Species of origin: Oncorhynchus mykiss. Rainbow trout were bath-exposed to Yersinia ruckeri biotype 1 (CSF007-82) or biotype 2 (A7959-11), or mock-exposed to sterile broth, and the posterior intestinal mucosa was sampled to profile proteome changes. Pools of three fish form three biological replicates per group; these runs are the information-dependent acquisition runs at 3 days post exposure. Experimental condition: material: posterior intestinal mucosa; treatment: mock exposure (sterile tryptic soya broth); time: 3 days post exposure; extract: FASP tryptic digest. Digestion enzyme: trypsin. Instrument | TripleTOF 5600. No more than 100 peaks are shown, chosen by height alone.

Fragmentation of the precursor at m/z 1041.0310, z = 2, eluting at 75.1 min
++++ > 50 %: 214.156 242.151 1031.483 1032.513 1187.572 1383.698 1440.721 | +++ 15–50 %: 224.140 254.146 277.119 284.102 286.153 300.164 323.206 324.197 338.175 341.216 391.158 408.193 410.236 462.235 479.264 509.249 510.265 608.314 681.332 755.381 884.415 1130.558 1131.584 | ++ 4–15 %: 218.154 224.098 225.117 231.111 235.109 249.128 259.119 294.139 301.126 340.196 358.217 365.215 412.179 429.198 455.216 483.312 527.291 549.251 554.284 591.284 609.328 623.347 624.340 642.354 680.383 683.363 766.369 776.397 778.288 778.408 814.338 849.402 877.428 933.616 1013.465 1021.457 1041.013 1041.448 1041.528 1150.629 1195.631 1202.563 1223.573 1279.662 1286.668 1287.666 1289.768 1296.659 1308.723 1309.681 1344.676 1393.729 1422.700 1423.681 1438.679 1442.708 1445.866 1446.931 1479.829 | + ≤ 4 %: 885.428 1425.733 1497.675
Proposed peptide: QIVWNGPVGVFEFENFAK
Estimated confidence: 99%
Alternatives: none in contention
Error: +2.7 ppm
Matched intensity: 60%
Bonds covered: 15 of 17
Observed mass: 2080.047 Da
Order not shown by the fragments: Q1-I2, A17-K18
Fragment assignments:
1031.48 → y8
214.16 → a2
1440.72 → y13
1187.57 → y10
1032.51 → prec-17^2
1383.70 → y12
242.15 → b2
341.22 → b3
224.14 → b2-18
755.38 → y6
277.12 → internal-FE
608.31 → y5
681.33 → b6-17
323.21 → b3-18
479.26 → y4
510.27 → b4-17
324.20 → b3-17
1130.56 → y9
462.24 → y4-17
884.42 → y7
365.22 → y3
218.15 → y2
591.28 → y5-17
527.29 → b4
1423.68 → y13-17
1013.47 → y8-18
1286.67 → y11
1287.67 → y11 M+1
1309.68 → b12-17
1422.70 → y13-18